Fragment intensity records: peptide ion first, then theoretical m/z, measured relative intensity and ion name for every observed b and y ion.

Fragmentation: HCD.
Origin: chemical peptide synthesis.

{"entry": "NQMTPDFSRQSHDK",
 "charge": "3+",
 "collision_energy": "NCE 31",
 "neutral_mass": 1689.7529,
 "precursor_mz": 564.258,
 "data": {"147.113": [18, "y1"],"243.109": [30, "b2"],"262.140": [8, "y2"],"374.149": [5, "b3"],"399.199": [3, "y3"],"475.197": [2, "b4"],"486.231": [1, "y4"],"502.749": [22, "y8^2+"],"539.243": [1, "b9^2+"],"560.263": [8, "y9^2+"],"608.789": [100, "y10^2+"],"659.313": [69, "y11^2+"],"715.318": [6, "b12^2+"],"724.833": [69, "y12^2+"],"772.831": [1, "b13^2+"],"788.862": [2, "y13^2+"],"857.422": [2, "y7"],"1004.491": [3, "y8"],"1119.518": [1, "y9"],"1216.571": [6, "y10"]}}

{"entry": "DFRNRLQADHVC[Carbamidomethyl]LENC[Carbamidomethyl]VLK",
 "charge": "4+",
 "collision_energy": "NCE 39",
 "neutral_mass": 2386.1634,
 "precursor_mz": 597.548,
 "data": {"147.113": [27, "y1"],"260.197": [16, "y2"],"345.178": [1, "b5^2+"],"359.265": [2, "y3"],"418.543": [9, "b10^3+"],"419.204": [1, "b3"],"451.565": [3, "b11^3+"],"465.749": [2, "b7^2+"],"501.267": [29, "b8^2+"],"504.909": [22, "b12^3+"],"519.296": [2, "y4"],"542.604": [3, "b13^3+"],"558.781": [100, "b9^2+"],"585.618": [12, "b14^3+"],"623.632": [7, "b15^3+"],"627.310": [51, "b10^2+"],"633.339": [6, "y5"],"676.845": [17, "b11^2+"],"689.348": [2, "b5"],"756.860": [8, "b12^2+"],"762.381": [7, "y6"],"813.402": [3, "b13^2+"],"875.466": [6, "y7"],"877.923": [7, "b14^2+"],"934.945": [5, "b15^2+"],"1035.496": [5, "y8"],"1116.554": [2, "b9"]}}

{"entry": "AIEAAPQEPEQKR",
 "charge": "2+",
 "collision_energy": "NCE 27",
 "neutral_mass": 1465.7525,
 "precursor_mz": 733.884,
 "data": {"175.119": [4, "y1"],"185.128": [15, "b2"],"303.214": [1, "y2"],"314.171": [16, "b3"],"385.208": [30, "b4"],"431.272": [3, "y3"],"456.245": [21, "b5"],"506.265": [51, "y8^2+"],"541.783": [14, "y9^2+"],"577.302": [14, "y10^2+"],"641.823": [21, "y11^2+"],"657.368": [18, "y5"],"681.357": [1, "b7"],"698.365": [2, "y12^2+"],"786.410": [5, "y6"],"810.399": [3, "b8"],"914.469": [3, "y7"],"1011.522": [100, "y8"],"1082.559": [13, "y9"],"1153.596": [7, "y10"],"1282.639": [5, "y11"]}}

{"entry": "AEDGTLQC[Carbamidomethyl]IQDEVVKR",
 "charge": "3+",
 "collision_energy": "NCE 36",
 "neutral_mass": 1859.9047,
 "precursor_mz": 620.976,
 "data": {"175.119": [45, "y1"],"201.087": [64, "b2"],"303.214": [22, "y2"],"316.114": [10, "b3"],"402.282": [25, "y3"],"437.243": [8, "y7^2+"],"493.785": [4, "y8^2+"],"501.351": [23, "y4"],"573.800": [19, "y9^2+"],"587.267": [3, "b6"],"630.393": [49, "y5"],"637.830": [15, "y10^2+"],"694.372": [15, "y11^2+"],"744.896": [4, "y12^2+"],"745.420": [67, "y6"],"773.406": [11, "y13^2+"],"830.920": [15, "y14^2+"],"873.479": [100, "y7"],"986.563": [55, "y8"],"1146.594": [86, "y9"],"1274.652": [33, "y10"]}}

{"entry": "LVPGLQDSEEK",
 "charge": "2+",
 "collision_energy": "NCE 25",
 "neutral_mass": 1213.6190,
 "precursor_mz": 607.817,
 "data": {"213.160": [6, "b2"],"276.155": [1, "y2"],"501.741": [100, "y9^2+"],"1002.474": [8, "y9"]}}

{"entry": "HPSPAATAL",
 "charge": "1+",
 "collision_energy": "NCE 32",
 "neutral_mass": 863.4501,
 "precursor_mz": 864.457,
 "data": {"203.139": [6, "y2"],"235.119": [100, "b2"],"304.187": [2, "y3"],"322.151": [25, "b3"],"375.224": [6, "y4"],"490.241": [3, "b5"],"543.314": [52, "y6"],"561.278": [7, "b6"],"630.346": [22, "y7"],"662.326": [5, "b7"],"727.398": [31, "y8"],"733.363": [8, "b8"]}}

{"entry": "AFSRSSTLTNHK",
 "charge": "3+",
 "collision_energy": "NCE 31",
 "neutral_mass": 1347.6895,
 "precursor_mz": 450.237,
 "data": {"147.113": [9, "y1"],"219.113": [8, "b2"],"250.135": [4, "y4^2+"],"284.172": [17, "y2"],"306.677": [5, "y5^2+"],"357.201": [2, "y6^2+"],"398.215": [10, "y3"],"444.233": [4, "y8^2+"],"462.246": [2, "b4"],"499.262": [38, "y4"],"522.283": [3, "y9^2+"],"549.278": [4, "b5"],"565.799": [100, "y10^2+"],"601.799": [1, "b11^2+"],"612.346": [17, "y5"],"636.310": [9, "b6"],"639.333": [50, "y11^2+"],"713.394": [4, "y6"],"737.358": [21, "b7"],"850.442": [3, "b8"],"887.458": [2, "y8"],"1065.532": [1, "b10"]}}

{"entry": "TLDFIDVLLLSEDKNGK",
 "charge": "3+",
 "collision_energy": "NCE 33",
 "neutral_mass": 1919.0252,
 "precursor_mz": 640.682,
 "data": {"147.113": [21, "y1"],"204.134": [11, "y2"],"215.139": [62, "b2"],"318.177": [19, "y3"],"330.166": [40, "b3"],"389.190": [5, "y7^2+"],"445.733": [4, "y8^2+"],"446.272": [27, "y4"],"502.275": [6, "y9^2+"],"558.817": [8, "y10^2+"],"561.299": [19, "y5"],"608.351": [9, "y11^2+"],"665.864": [21, "y12^2+"],"690.342": [21, "y6"],"705.345": [5, "b6"],"722.406": [23, "y13^2+"],"777.374": [100, "y7"],"795.940": [16, "y14^2+"],"804.414": [4, "b7"],"853.454": [45, "y15^2+"],"890.458": [92, "y8"],"909.996": [3, "y16^2+"],"1003.542": [74, "y9"],"1116.626": [62, "y10"],"1215.694": [16, "y11"],"1330.721": [36, "y12"],"1443.805": [3, "y13"]}}

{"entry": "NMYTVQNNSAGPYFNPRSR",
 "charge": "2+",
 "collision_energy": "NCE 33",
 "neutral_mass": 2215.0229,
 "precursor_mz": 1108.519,
 "data": {"175.119": [58, "y1"],"246.091": [100, "b2"],"262.151": [34, "y2"],"409.154": [78, "b3"],"510.202": [63, "b4"],"515.305": [34, "y4"],"626.315": [10, "y11^2+"],"629.348": [22, "y5"],"683.337": [9, "y12^2+"],"740.358": [24, "y13^2+"],"804.387": [25, "y14^2+"],"853.922": [24, "y15^2+"],"904.445": [31, "y16^2+"],"965.415": [9, "b8"],"985.977": [31, "y17^2+"],"1036.532": [11, "y8"],"1052.447": [9, "b9"],"1093.554": [47, "y9"],"1164.591": [8, "y10"]}}

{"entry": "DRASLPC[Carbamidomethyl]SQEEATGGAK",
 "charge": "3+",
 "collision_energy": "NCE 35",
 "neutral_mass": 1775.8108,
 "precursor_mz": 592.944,
 "data": {"147.113": [9, "y1"],"218.150": [3, "y2"],"275.171": [4, "y3"],"320.674": [9, "b6^2+"],"332.193": [12, "y4"],"400.690": [2, "b7^2+"],"430.204": [11, "b4"],"433.241": [14, "y5"],"444.206": [1, "b8^2+"],"504.278": [15, "y6"],"543.289": [100, "b5"],"617.772": [9, "y12^2+"],"633.320": [22, "y7"],"640.341": [1, "b6"],"723.320": [2, "b13^2+"],"762.363": [24, "y8"],"800.372": [11, "b7"],"887.404": [4, "b8"],"890.421": [5, "y9"],"977.453": [11, "y10"],"1015.463": [2, "b9"],"1137.484": [2, "y11"]}}

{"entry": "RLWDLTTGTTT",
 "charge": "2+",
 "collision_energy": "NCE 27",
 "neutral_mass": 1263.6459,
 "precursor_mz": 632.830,
 "data": {"120.066": [29, "y1"],"221.113": [88, "y2"],"270.192": [6, "b2"],"322.161": [7, "y3"],"379.182": [4, "y4"],"393.219": [4, "b6^2+"],"456.272": [11, "b3"],"472.253": [3, "b8^2+"],"480.230": [15, "y5"],"522.777": [15, "b9^2+"],"571.299": [38, "b4"],"573.301": [11, "b10^2+"],"581.278": [10, "y6"],"684.383": [54, "b5"],"694.362": [1, "y7"],"785.430": [74, "b6"],"886.478": [54, "b7"],"943.500": [64, "b8"],"1044.547": [100, "b9"],"1145.595": [19, "b10"]}}

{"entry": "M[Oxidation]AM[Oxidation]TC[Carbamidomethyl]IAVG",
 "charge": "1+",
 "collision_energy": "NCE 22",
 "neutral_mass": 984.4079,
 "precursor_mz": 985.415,
 "data": {"219.080": [1, "b2"],"366.115": [8, "b3"],"467.163": [9, "b4"],"519.260": [2, "y5"],"620.307": [3, "y6"],"627.194": [19, "b5"],"740.278": [42, "b6"],"767.343": [2, "y7"],"811.315": [61, "b7"],"910.383": [100, "b8"]}}